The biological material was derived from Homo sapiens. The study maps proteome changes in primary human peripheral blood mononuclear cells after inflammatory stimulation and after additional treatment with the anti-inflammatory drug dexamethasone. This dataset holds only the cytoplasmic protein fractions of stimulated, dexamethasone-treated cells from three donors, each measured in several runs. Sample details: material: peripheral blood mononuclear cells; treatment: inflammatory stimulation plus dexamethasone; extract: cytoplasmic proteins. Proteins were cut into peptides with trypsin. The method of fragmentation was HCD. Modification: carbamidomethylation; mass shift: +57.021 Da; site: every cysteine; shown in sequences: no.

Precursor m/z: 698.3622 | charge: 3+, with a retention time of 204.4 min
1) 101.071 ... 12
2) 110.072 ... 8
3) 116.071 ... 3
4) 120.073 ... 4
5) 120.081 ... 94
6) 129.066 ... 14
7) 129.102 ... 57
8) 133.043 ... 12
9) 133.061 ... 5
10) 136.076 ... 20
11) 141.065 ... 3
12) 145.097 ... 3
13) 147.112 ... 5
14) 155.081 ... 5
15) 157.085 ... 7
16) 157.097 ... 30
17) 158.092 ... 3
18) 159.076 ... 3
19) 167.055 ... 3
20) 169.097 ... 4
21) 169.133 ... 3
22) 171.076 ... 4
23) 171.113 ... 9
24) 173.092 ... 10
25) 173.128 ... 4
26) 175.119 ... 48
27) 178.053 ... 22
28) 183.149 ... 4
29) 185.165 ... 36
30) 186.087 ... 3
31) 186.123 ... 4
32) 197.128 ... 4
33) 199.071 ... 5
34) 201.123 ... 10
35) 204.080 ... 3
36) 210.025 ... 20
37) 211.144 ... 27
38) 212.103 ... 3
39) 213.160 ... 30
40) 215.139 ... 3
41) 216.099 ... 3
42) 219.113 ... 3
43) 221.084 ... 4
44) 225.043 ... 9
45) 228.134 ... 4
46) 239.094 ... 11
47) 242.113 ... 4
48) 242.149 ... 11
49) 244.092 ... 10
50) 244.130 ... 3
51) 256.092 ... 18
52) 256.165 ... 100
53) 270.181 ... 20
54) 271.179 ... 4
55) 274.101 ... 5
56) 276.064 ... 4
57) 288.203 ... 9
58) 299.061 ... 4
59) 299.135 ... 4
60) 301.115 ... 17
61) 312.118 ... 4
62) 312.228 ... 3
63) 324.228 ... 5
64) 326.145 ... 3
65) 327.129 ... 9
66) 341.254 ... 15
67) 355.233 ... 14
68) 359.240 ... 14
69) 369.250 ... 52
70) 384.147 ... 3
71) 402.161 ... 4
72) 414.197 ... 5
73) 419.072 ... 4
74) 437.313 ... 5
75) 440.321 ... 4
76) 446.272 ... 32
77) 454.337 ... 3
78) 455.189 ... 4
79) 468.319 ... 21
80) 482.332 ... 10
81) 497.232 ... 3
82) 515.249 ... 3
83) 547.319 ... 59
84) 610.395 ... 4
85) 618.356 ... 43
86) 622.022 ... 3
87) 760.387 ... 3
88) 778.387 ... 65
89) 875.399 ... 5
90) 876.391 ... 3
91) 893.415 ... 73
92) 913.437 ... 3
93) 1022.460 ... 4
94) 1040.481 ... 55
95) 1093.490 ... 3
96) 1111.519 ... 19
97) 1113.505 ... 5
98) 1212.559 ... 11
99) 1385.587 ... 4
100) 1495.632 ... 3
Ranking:
  GVVIVLGAGDTAFDCATSALR (99%)
Modified residues: only the fixed ones
Chemical formula: C90H149N25O30S
Theoretical neutral mass: 2092.0623 Da
Precursor mass error: +1.2 ppm
Bonds covered: 15 of 20
Protein match: Dihydropyrimidine dehydrogenase [NADP(+)] (DPYD, Q12882)
Location: 333-353
Organism: Homo sapiens
Measured neutral mass: 2092.065 Da
Order taken from the database: G1-V2, L6-D10
Annotated peaks: 101.071 [int. GA-28], 120.081 [immonium F], 129.066 [int. GA], 129.102 [a2], 133.043 [immonium C(cam)], 141.065 [int. SA-18], 145.097 [int. TA-28], 155.081 [int. TA-18], 157.097 [b2], 158.092 [y1-17], 159.076 [int. SA], 171.113 [int. LG], 173.092 [int. TA], 175.119 [y1], 185.165 [int. VI-28], 186.087 [int. GAG], 213.160 [int. VI], 219.113 [int. AF], 242.149 [int. LGA], 244.092 [int. AGD], 256.092 [int. GDT-18], 256.165 [b3], 270.181 [int. VLG], 271.179 [y2-17], 274.101 [int. GDT], 276.064 [int. DC], 288.203 [y2], 301.115 [int. GAGD], 312.228 [int. VVI], 341.254 [a4], 359.240 [y3], 369.250 [b4], 440.321 [a5], 446.272 [y4], 468.319 [b5], 547.319 [y5], 618.356 [y6], 778.387 [y7], 875.399 [y8-18], 876.391 [y8-17], 893.415 [y8], 1040.481 [y9], 1111.519 [y10], 1212.559 [y11]